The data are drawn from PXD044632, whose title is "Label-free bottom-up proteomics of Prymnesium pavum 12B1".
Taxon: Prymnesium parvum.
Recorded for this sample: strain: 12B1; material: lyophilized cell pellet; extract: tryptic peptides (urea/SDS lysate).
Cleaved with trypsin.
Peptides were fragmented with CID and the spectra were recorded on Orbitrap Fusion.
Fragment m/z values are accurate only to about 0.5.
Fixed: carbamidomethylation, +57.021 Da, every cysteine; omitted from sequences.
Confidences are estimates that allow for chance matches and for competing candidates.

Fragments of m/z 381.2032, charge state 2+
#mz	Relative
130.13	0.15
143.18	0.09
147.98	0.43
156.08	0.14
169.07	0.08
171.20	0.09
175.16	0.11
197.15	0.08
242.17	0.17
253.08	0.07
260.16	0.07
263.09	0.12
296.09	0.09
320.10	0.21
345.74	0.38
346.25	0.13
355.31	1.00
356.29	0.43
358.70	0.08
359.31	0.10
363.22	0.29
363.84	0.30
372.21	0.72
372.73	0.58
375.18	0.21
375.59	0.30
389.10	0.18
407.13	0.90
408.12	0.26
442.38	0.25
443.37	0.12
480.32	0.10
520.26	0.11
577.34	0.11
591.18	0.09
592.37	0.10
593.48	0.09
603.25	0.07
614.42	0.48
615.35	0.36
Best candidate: KLLSGDE
ID confidence: 99%
Also possible: none in contention
Modified residues: none
Chemical formula: C32H56N8O13
Calculated mass: 760.3967 Da
Precursor error: -6.3 ppm
Share of listed intensity explained: 50%
Bonds covered: 5 of 6
Stretches of unproven order: K1-L2
Peak identities:
y1	147.98
y2	263.09
y3	320.10
y4	407.13
y5	520.26
b2	242.17
b3	355.31
b4	442.38
b6	614.42
y4-18	389.10
precursor-18^2+	372.21
y4 isotope	408.12